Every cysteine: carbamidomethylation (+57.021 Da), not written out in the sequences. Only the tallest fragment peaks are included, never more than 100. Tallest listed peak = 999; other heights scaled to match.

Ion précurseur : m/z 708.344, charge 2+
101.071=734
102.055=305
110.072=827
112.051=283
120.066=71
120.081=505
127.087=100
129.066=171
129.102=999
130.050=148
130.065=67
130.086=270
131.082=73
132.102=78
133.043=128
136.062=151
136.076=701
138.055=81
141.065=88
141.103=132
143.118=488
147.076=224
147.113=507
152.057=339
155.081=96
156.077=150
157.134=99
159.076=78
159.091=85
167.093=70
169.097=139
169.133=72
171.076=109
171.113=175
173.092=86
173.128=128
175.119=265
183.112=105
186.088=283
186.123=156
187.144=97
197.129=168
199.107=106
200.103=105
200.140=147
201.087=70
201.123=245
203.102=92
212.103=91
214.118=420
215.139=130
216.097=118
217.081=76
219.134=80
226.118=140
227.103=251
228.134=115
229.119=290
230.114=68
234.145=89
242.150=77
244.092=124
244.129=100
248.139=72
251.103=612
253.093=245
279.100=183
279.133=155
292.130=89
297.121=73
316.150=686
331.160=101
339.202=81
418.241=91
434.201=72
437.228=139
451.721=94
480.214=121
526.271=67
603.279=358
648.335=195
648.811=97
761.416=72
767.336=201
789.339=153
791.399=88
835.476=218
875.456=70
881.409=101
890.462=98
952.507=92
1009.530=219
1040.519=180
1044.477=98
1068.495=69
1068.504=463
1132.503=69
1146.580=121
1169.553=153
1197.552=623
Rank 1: DYQGPLKEHEVT, highly likely
PTMs: none
Calculated monoisotopic mass: 1414.6729 Da
Explained intensity: 29%
Cleavages seen: 6 of 11
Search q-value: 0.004
Protein's organism: Mus musculus
Measured neutral mass: 1414.673 Da
Specificity: one end was not made by the enzyme
Order not fixed by the main ion series: D1-Y2, P5-H9
What each peak is:
- 101.071: immonium Q
- 102.055: y1-18
- 110.072: immonium H
- 120.066: y1
- 136.076: immonium Y
- 201.123: y2-18
- 219.134: y2
- 251.103: a2
- 279.100: b2
- 648.811: b11^2
- 952.507: y8
- 1009.530: y9
- 1040.519: a9
- 1068.504: b9
- 1169.553: a10
- 1197.552: b10

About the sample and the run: The material is from Mus musculus. Enzyme: trypsin. The instrument used was timsTOF. Peaks come from MaxQuant's processed lists, in which most multiply charged fragments are given as 1+.